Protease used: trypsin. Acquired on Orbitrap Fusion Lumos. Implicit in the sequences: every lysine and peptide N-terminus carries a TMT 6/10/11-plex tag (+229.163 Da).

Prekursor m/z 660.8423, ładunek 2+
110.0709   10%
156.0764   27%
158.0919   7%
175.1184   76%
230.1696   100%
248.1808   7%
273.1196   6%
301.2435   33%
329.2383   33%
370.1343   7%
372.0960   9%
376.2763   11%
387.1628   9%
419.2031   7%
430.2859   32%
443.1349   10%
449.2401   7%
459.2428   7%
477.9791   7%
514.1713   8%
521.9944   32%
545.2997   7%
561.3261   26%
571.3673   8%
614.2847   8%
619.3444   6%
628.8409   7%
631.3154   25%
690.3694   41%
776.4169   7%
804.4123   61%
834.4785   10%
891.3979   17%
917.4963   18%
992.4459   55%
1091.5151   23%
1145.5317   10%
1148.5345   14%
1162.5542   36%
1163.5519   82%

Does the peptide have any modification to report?
Yep: deamidation on Q4.

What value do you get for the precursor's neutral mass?
Computed: 1319.670 Da. Method: (m/z − 1.00728) × 2.

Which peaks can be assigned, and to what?
y1 175.1184
y5 631.3154
y7 891.3979
y8 992.4459
b1 329.2383
b2 430.2859
b3 561.3261
b4 690.3694
b5 804.4123
b6 917.4963
y1-NH3 158.0919
y2-NH3 273.1196
y3-NH3 387.1628
y5-NH3 614.2847
a1 301.2435
a5 776.4169
intact tag 230.1696

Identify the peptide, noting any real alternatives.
{"VTMQ(deam)NLNDR": 0.99}

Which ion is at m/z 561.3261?
Ion b3 is the peak at m/z 561.3261: the first 3 residues (VTM), charge 1+.

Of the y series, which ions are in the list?
y1, y5, y7 and y8.